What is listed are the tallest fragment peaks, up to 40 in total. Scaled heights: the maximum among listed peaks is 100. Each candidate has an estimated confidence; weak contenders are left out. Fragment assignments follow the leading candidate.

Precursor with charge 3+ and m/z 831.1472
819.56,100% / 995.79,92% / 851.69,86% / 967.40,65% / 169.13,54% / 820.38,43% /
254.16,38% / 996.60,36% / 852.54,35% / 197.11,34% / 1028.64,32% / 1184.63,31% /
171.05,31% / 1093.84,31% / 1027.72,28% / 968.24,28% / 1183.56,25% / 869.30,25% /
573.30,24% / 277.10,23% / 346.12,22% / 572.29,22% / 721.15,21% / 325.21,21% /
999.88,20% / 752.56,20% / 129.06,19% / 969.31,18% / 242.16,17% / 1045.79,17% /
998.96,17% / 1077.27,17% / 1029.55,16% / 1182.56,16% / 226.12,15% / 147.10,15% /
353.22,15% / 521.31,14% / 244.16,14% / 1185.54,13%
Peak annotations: no ion series assigned
Possible sequences: no confident match

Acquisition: organism=Mus musculus. Experimental condition: material: endothelial cells. For these measurements the instrument was Orbitrap Fusion Lumos. Low-resolution MS/MS; allow 0.5 m/z on fragment masses.